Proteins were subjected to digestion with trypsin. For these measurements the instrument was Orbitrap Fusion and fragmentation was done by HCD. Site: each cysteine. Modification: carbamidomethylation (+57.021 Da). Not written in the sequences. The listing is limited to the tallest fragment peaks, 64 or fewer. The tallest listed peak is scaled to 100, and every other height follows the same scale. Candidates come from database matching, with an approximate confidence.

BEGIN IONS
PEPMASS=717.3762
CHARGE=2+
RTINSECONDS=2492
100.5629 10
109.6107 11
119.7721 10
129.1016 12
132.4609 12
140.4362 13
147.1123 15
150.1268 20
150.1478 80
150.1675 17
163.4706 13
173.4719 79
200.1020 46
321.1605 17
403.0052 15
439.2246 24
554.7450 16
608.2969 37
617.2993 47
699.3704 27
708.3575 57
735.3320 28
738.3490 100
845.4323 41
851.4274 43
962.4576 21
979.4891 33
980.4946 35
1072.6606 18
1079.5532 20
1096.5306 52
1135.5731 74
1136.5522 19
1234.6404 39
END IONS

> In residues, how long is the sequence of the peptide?
It has 13 residues.

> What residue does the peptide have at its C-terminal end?
Lysine (K).

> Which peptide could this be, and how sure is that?
#1 AQVGVQLPAEYMK, probability 99%

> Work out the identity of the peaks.
y1-18 = 129.1016 | y1 = 147.1123 | b2 = 200.1020 | y6 = 738.3490 | y7 = 851.4274 | y8-17 = 962.4576 | y8 = 979.4891 | y8 13C = 980.4946 | y10 = 1135.5731 | y11 = 1234.6404

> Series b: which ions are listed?
b2.

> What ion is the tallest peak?
m/z 738.3490 is labelled y6, which refers to the last 6 residues (PAEYMK), charge 1+.

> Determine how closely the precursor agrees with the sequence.
With a calculated m/z of 717.3765, the error comes to -0.4 ppm.

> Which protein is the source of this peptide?
Splicing factor Sap114 (sap114, B6K6I5), residues 323 to 335.